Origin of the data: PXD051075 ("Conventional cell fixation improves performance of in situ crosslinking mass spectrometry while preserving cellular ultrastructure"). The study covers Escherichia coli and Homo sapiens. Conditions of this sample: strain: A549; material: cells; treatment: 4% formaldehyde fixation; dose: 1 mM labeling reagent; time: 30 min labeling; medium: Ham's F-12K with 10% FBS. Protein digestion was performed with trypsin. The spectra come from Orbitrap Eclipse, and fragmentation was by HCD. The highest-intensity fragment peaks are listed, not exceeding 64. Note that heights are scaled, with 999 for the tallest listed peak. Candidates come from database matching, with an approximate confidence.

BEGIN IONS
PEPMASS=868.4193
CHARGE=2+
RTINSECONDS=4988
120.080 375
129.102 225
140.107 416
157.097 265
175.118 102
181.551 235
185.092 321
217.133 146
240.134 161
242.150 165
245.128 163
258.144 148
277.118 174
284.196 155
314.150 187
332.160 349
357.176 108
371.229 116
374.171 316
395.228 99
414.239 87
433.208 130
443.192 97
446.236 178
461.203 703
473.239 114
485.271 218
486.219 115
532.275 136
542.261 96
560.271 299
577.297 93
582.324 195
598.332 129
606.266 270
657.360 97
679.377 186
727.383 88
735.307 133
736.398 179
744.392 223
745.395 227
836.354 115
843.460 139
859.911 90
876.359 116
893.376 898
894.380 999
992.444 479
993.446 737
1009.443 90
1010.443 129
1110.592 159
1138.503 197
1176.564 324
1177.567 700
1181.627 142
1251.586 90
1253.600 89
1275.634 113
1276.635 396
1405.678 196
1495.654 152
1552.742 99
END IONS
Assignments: 446.236 -> y4; 606.266 -> y5 +C[+57.0215]; 735.307 -> y6 +E; 836.354 -> y7 +T; 893.376 -> y8 +G; 992.444 -> y9 +V; 1176.564 -> y10 +K[+56.0262]; 1275.634 -> y11 +V; 185.092 -> b2 +SP; 332.160 -> b3 +F; 461.203 -> b4 +E; 560.271 -> b5 +V; 744.392 -> b6 +K[+56.0262]; 843.460 -> b7 +V; 129.102 -> y1-H2O; 258.144 -> y2-NH3; 314.150 -> b3-H2O; 443.192 -> b4-H2O; 542.261 -> b5-H2O; 157.097 -> a2; 433.208 -> a4; 532.275 -> a5; 859.911 -> precursor-NH3++; 217.133 -> int(PF-CO); 245.128 -> int(PF); 277.118 -> int(FE); 284.196 -> int(VK[+56.0262]); 374.171 -> int(PFE); 473.239 -> int(PFEV); 657.360 -> int(PFEVK[+56.0262]); 120.080 -> imm. F; 894.380 -> y8 13C
Proposed sequence: SPFEVK[+56.0262]VGTEC[+57.0215]GNQK
Estimated probability: 0.90
Calculated monoisotopic mass: 1734.8247 Da | Share of listed intensity explained: 58% | Bonds covered: 10 of 14 | Taxon: Homo sapiens | Measured neutral mass: 1734.824 Da | Residues whose order the peaks leave open: S1-P2, G12-K15